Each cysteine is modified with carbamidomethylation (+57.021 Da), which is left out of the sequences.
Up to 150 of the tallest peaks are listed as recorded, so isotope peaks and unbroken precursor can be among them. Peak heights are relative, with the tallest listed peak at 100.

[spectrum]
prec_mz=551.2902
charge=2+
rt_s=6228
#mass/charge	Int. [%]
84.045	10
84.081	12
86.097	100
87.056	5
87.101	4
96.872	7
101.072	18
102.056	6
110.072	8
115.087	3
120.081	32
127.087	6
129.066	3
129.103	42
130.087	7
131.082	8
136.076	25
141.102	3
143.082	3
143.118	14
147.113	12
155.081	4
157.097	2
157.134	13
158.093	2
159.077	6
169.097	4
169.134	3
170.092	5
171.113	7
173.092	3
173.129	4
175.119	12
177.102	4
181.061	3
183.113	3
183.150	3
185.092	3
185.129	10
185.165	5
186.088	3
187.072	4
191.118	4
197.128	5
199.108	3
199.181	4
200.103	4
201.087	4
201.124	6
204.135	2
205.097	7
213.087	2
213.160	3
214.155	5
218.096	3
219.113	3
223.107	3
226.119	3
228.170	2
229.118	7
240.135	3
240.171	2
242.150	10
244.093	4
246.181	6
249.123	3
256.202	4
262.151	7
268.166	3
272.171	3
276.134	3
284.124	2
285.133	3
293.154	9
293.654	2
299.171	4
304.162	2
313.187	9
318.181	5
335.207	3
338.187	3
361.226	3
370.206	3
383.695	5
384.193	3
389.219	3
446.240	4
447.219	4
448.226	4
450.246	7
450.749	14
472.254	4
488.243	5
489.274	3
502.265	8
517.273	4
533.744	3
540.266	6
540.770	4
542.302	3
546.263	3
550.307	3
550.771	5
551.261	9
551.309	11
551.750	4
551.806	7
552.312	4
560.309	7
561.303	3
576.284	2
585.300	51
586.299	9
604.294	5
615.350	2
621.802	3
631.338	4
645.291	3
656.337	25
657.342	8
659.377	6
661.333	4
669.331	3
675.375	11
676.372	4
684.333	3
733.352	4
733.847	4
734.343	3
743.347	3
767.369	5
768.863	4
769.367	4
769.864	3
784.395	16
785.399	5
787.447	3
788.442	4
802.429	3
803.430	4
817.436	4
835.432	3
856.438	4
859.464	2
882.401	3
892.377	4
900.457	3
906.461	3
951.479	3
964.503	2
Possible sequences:
1) FGIQAPPESR (very high, 99%)
Modifications: none; Mass error: +4.0 ppm; Share of listed intensity explained: 39%; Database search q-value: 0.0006; Neutral mass: 1100.566 Da; Residues whose order the peaks leave open: F1-G2, P7-E8
Peak identities: immonium E-H2O at 84.045, immonium L/I at 86.097, immonium L/I isotope at 87.101, immonium Q at 101.072, immonium E at 102.056, immonium F at 120.081, y(1)-NH3 at 158.093, y(1) at 175.119, a(2) at 177.102, b(2) at 205.097, y(2) at 262.151, y(5)++ at 293.154, y(5)++ isotope at 293.654, int(GIQ) at 299.171, int(IQA) at 313.187, b(3) at 318.181, int(GIQA) at 370.206, y(7)-H2O++ at 383.695, y(7)-H2O++ isotope at 384.193, b(4) at 446.240, y(4) at 488.243, b(5) at 517.273, y(5) at 585.300, y(5) isotope at 586.299, y(6) at 656.337, y(6) isotope at 657.342, y(7)-NH3 at 767.369, y(7) at 784.395, y(7) isotope at 785.399

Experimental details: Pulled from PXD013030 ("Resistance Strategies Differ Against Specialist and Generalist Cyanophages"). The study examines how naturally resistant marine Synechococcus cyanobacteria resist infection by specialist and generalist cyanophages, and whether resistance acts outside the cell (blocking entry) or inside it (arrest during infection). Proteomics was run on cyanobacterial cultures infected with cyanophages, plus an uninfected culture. Recorded for this sample: organism: Synechococcus; treatment: cyanophage infection. For digestion, trypsin was used. Mass spectrometer: Q Exactive. Fragmentation method: HCD.